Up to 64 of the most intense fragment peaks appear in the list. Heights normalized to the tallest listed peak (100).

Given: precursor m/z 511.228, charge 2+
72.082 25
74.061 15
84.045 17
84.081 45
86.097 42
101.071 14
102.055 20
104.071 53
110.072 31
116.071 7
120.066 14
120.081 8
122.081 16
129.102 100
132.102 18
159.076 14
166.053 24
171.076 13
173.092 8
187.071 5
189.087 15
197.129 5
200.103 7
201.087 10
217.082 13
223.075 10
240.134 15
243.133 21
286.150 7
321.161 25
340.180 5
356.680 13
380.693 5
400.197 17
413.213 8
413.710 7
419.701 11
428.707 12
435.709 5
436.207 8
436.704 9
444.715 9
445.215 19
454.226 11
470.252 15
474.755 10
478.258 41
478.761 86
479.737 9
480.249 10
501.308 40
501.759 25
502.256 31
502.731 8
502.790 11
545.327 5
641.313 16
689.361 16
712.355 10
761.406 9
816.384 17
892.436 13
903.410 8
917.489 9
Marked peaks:
mz,ion
166.053,y1 +M(+15.99)
223.075,y2 +G
286.150,b2 +RE
641.313,b5 +FAH
321.161,b5++
712.355,b6 +A
356.680,b6++
400.197,b7++ +S
428.707,b8++ +G
159.076,y2-CH4SO
419.701,b8-H2O++
84.045,imm. E-H2O
102.055,imm. E
110.072,imm. H
120.081,imm. F
Best hit: REFAHASGM(+15.99) - 95%
PTMs: oxidation on M9
Chemical formula: C42H64N14O14S
Calculated monoisotopic mass: 1020.4447 Da
Matched intensity: 21%
From protein: Zinc finger and BTB domain-containing protein 40 (ZBTB40, Q9NUA8)
Protein positions: 814-822
Protein's organism: Homo sapiens
Order not shown by the fragments: R1-E2, F3-H5

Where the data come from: Sample organism: Homo sapiens. Sample details: strain: HMy2.C1R transfected with HLA-B*40:02; material: B lymphoblastoid cells; extract: HLA class I-bound peptides (W6/32 immunoaffinity, acid elution). No protease was added before measurement. Acquired on Q Exactive with HCD.